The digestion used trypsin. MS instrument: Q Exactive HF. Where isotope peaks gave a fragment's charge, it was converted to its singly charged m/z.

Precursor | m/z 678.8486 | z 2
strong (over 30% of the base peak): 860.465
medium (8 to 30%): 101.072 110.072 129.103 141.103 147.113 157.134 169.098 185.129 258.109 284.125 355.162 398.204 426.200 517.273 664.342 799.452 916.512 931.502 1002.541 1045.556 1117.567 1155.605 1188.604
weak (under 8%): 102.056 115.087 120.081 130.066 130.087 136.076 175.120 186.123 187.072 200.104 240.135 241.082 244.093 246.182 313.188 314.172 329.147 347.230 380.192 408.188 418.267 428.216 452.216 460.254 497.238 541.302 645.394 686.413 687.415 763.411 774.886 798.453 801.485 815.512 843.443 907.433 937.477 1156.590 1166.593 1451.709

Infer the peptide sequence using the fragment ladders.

Since the precursor at m/z 678.8486 has charge 2+, its neutral mass is 1355.683 Da.

y ladder (C-terminus first), start = water + proton (19.018):
y1 175.120: +156.102 = R
y(n) 460.254: +285.134 = maybe E + R, or V + W; order not shown
y(n) 517.273: +57.019 = G
y(n) 664.342: +147.069 = F
y(n) 763.411: +99.069 = V
y(n) 860.465: +97.054 = P
y(n) 931.502: +71.037 = A
y(n) 1002.541: +71.039 = A
y(n) 1117.567: +115.026 = D
y(n) 1188.604: +71.037 = A
Interval from the last y ion to the full peptide (MH+): 168.09 = maybe A + P; order not shown

Reading from the N-terminal end, the b series starts at a proton (1.007):
b2 169.098: +168.091 = maybe A + P; order not shown
b3 240.135: +71.037 = A
b4 355.162: +115.027 = D
b5 426.200: +71.038 = A
b6 497.238: +71.038 = A

Putting the steps together: [168.091 Da]ADAAPVFG[285.134 Da]R. This is not a full sequence.

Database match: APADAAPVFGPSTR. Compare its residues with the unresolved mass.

AP weighs 168.090, for the gap of 168.091.
PST weighs 285.132, for the gap of 285.134.
Its calculated mass is 1355.683 Da, and the precursor gives 1355.683.

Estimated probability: 99%
Fragment matches: imm(F) at 120.08, a2 at 141.10, b2 at 169.10, y1 at 175.12, internal-AD at 187.07, b3 at 240.14, internal-ADA at 258.11, internal-PAD at 284.13, internal-ADAA at 329.15, b4 at 355.16, a5 at 398.20, b5-H2O at 408.19, b5 at 426.20, y4 at 460.25, b6 at 497.24, y5 at 517.27, y6 at 664.34, y7 at 763.41, y8-NH3 at 843.44, y8 at 860.47, y9 at 931.50, y10 at 1002.54, y11 at 1117.57, y12 at 1188.60